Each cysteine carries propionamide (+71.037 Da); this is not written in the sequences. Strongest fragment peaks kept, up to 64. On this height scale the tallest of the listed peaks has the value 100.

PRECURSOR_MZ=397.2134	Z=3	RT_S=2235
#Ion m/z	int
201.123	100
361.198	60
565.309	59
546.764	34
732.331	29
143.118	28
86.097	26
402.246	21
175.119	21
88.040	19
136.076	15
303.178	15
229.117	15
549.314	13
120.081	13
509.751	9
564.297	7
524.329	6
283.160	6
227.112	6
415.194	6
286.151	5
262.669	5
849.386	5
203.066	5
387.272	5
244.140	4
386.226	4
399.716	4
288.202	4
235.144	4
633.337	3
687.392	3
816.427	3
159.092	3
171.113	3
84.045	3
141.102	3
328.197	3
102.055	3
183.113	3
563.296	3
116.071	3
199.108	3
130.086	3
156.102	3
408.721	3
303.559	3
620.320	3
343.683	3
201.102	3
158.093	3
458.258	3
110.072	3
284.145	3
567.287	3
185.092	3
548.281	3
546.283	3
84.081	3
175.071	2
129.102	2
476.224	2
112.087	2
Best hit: TVTVM(ox)LEPAGR [80%]
Precursor neutral mass: 1188.618 Da
Annotation:
- 84.045: imm E-H2O
- 86.097: imm L/I
- 102.055: imm E
- 112.087: imm R-NH3
- 158.093: y1-NH3
- 175.119: y1
- 183.113: b2-H2O
- 201.123: b2
- 286.151: y3-NH3
- 303.178: y3
- 548.281: b5

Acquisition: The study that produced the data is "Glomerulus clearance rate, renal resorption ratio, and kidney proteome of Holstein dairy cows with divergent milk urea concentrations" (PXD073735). Species: Bos taurus. The sample: strain: German Holstein; material: kidney cortex and medulla; medium: total mixed ration, 15% crude protein. Enzymatic digestion was performed using trypsin. MS instrument: Q Exactive HF.